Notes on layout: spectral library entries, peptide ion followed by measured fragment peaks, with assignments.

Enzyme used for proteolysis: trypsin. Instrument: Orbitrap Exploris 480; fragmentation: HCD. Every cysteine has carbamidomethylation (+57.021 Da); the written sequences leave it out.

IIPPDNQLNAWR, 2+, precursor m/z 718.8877
Peak: 120.0807 / 4
Peak: 129.1022 / 4
Peak: 136.0760 / 2
Peak: 141.1024 / 2
Peak: 143.1180 / 2
Peak: 147.1128 / 4
Peak: 169.0972 / 5
Peak: 171.1129 / 1
Peak: 175.1189 / 6 y1+
Peak: 185.1647 / 3
Peak: 187.1439 / 8
Peak: 199.1804 / 8 a2+
Peak: 214.1183 / 4
Peak: 215.1029 / 5
Peak: 215.1395 / 4
Peak: 226.1550 / 3
Peak: 227.1760 / 3 b2+
Peak: 244.1654 / 30
Peak: 282.1811 / 3
Peak: 284.1602 / 2
Peak: 302.1716 / 2
Peak: 319.1983 / 1
Peak: 328.1866 / 14
Peak: 355.1978 / 1
Peak: 388.2218 / 2
Peak: 391.2345 / 6
Peak: 461.2453 / 3
Peak: 475.2551 / 3
Peak: 504.3208 / 2
Peak: 546.2776 / 1 y4+
Peak: 557.2752 / 9 y9++
Peak: 597.2911 / 2 y10-NH3++
Peak: 605.8018 / 100 y10++
Peak: 605.9149 / 2
Peak: 605.9930 / 1
Peak: 616.3686 / 5
Peak: 633.8015 / 6
Peak: 687.4050 / 4
Peak: 700.3720 / 2
Peak: 701.3170 / 4
Peak: 757.3002 / 1
Peak: 758.4435 / 4
Peak: 774.4572 / 1
Peak: 829.4791 / 5
Peak: 838.4088 / 2
Peak: 886.3488 / 3
Peak: 901.4636 / 2 y7+
Peak: 909.4424 / 3
Peak: 918.4370 / 1
Peak: 921.4225 / 2
Peak: 960.5216 / 2
Peak: 976.5465 / 3
Peak: 985.4221 / 5
Peak: 1016.4961 / 2 y8+
Peak: 1022.5054 / 1
Peak: 1023.5411 / 2
Peak: 1063.5797 / 3
Peak: 1098.5114 / 2
Peak: 1109.5616 / 3
Peak: 1110.5483 / 2
Peak: 1113.5457 / 7 y9+
Peak: 1134.6051 / 1
Peak: 1210.5957 / 10 y10+
Peak: 1221.6508 / 3
Probability: 0.99

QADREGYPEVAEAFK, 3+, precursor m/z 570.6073
Peak: 101.0709 / 15 a1+
Peak: 102.0549 / 15 immonium E
Peak: 110.0711 / 13
Peak: 120.0807 / 76 immonium F
Peak: 129.1022 / 51 y1-H2O+
Peak: 130.0863 / 16 y1-NH3+
Peak: 136.0756 / 100 immonium Y
Peak: 147.1126 / 43 y1+
Peak: 175.1191 / 15
Peak: 185.1647 / 40
Peak: 199.1075 / 18 internal-PE-CO
Peak: 201.0866 / 11 internal-AE
Peak: 213.1600 / 13
Peak: 215.1383 / 26
Peak: 227.1024 / 31 internal-PE
Peak: 233.1327 / 10
Peak: 233.1660 / 31
Peak: 243.1344 / 20
Peak: 294.1821 / 19 y2+
Peak: 365.2182 / 15 y3+
Peak: 387.6794 / 14
Peak: 396.6861 / 12
Peak: 401.6768 / 11 b7-H2O++
Peak: 445.7343 / 72 y8++
Peak: 514.7189 / 10
Peak: 518.2689 / 13
Peak: 523.3018 / 9
Peak: 549.7880 / 18
Peak: 564.2702 / 9
Peak: 564.6051 / 76 prec-H2O+++
Peak: 565.2875 / 48
Peak: 599.7747 / 11 b11-H2O++
Peak: 605.3025 / 30
Peak: 606.3254 / 20
Peak: 640.2652 / 47 b6-NH3+
Peak: 657.2938 / 24 b6+
Peak: 664.3825 / 42
Peak: 664.8029 / 11
Peak: 686.3617 / 28
Peak: 699.8152 / 13 b13-H2O++
Peak: 735.3738 / 18
Peak: 754.3513 / 10
Peak: 756.3658 / 12
Peak: 775.3344 / 22
Peak: 785.4364 / 13
Peak: 791.3905 / 14
Peak: 791.8788 / 11
Peak: 792.3642 / 29 a7+
Peak: 793.4030 / 40 y7+
Peak: 799.8898 / 12
Peak: 802.3517 / 13 b7-H2O+
Peak: 803.3326 / 55 b7-NH3+
Peak: 813.3539 / 9
Peak: 820.3578 / 51 b7+
Peak: 855.4069 / 9 prec++
Peak: 856.4584 / 14
Peak: 864.3906 / 19
Peak: 879.4272 / 14
Peak: 880.3613 / 30
Peak: 890.4615 / 52 y8+
Peak: 928.3803 / 35
Peak: 970.5134 / 12
Peak: 1029.4312 / 11 b9-NH3+
Peak: 1098.5643 / 18
Probability: 0.99

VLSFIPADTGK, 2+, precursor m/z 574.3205
Peak: 102.0548 / 4
Peak: 110.0712 / 2
Peak: 120.0808 / 6 immonium F
Peak: 129.1023 / 4 y1-H2O+
Peak: 132.1019 / 37
Peak: 136.0755 / 3
Peak: 147.1128 / 3 y1+
Peak: 159.0769 / 2
Peak: 171.0771 / 2
Peak: 175.1182 / 2
Peak: 183.1488 / 2
Peak: 185.1648 / 27 a2+
Peak: 187.0718 / 2
Peak: 189.0863 / 2
Peak: 199.0718 / 9
Peak: 199.1473 / 3
Peak: 199.1804 / 64
Peak: 201.1236 / 4
Peak: 207.1123 / 2
Peak: 213.1598 / 13 b2+
Peak: 215.1389 / 2
Peak: 217.0817 / 16
Peak: 219.1339 / 15
Peak: 227.1752 / 100
Peak: 235.1086 / 4
Peak: 243.1336 / 11
Peak: 266.1495 / 4
Peak: 282.1792 / 3 b3-H2O+
Peak: 284.1237 / 2 internal-PAD
Peak: 284.1609 / 3
Peak: 294.1442 / 3
Peak: 300.1918 / 3 b3+
Peak: 305.1816 / 3 y3+
Peak: 312.1555 / 15
Peak: 328.2212 / 3
Peak: 330.1659 / 45
Peak: 348.1769 / 32
Peak: 356.2180 / 41
Peak: 385.1729 / 2 internal-PADT
Peak: 398.2299 / 2
Peak: 415.2541 / 3
Peak: 420.2103 / 2 y4+
Peak: 425.2404 / 7
Peak: 429.2515 / 2 b4-H2O+
Peak: 443.2502 / 22
Peak: 447.2592 / 2 b4+
Peak: 459.7378 / 3
Peak: 461.2608 / 9
Peak: 471.2471 / 2
Peak: 528.3412 / 2
Peak: 556.3369 / 8
Peak: 565.3181 / 2 prec-H2O++
Peak: 570.2881 / 2 y6-H2O+
Peak: 588.2988 / 42 y6+
Peak: 647.3087 / 2
Peak: 701.3820 / 7 y7+
Peak: 708.3304 / 3
Peak: 718.3500 / 2
Peak: 821.4276 / 2
Peak: 848.4532 / 4 y8+
Peak: 918.4769 / 2
Peak: 935.4822 / 27 y9+
Peak: 1048.5618 / 2 y10+
Peak: 1063.4821 / 4
Probability: 0.99

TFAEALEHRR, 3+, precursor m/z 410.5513
Peak: 101.0709 / 5
Peak: 102.0551 / 3 immonium E
Peak: 104.0520 / 2
Peak: 112.0862 / 2 immonium R-NH3
Peak: 115.0867 / 7
Peak: 120.0808 / 17 immonium F
Peak: 129.1023 / 18
Peak: 130.0864 / 3
Peak: 136.0758 / 6
Peak: 143.0811 / 4
Peak: 147.1127 / 7
Peak: 155.0808 / 2
Peak: 157.1324 / 2
Peak: 158.0924 / 2 y1-NH3+
Peak: 173.0922 / 3 internal-AE-CO
Peak: 175.1188 / 8 y1+
Peak: 176.1065 / 3
Peak: 177.1021 / 3
Peak: 191.1165 / 2 internal-FA-CO
Peak: 199.1805 / 4
Peak: 201.0870 / 5 internal-AE
Peak: 203.1165 / 2
Peak: 215.1396 / 3
Peak: 219.1122 / 2 internal-FA
Peak: 221.1284 / 55 a2+
Peak: 234.6430 / 5 y3++
Peak: 242.1855 / 2
Peak: 249.1235 / 8 b2+
Peak: 254.1487 / 2
Peak: 260.1978 / 3
Peak: 272.1249 / 3
Peak: 289.1632 / 2
Peak: 346.2444 / 2
Peak: 355.7054 / 2 y5++
Peak: 361.2099 / 2
Peak: 382.7119 / 3 y6-NH3++
Peak: 391.2256 / 12 y6++
Peak: 446.7418 / 3 y7-H2O++
Peak: 447.2374 / 2 y7-NH3++
Peak: 455.7465 / 14 y7++
Peak: 468.2806 / 3 y3+
Peak: 477.2842 / 2
Peak: 480.7995 / 3
Peak: 482.2601 / 4 y8-H2O++
Peak: 482.7527 / 7 y8-NH3++
Peak: 484.2746 / 6
Peak: 491.2648 / 100 y8++
Peak: 493.2565 / 2
Peak: 502.2657 / 3
Peak: 507.2720 / 2
Peak: 529.2844 / 2
Peak: 536.3142 / 7
Peak: 545.3206 / 4
Peak: 556.2912 / 2 y9-NH3++
Peak: 557.7945 / 5
Peak: 564.7991 / 23 y9++
Peak: 580.8397 / 7
Peak: 614.3265 / 2
Peak: 693.3806 / 2 y5-NH3+
Peak: 719.4150 / 3
Peak: 754.3561 / 2
Peak: 764.4221 / 2 y6-NH3+
Peak: 825.4334 / 2
Peak: 855.3935 / 3
Probability: 0.99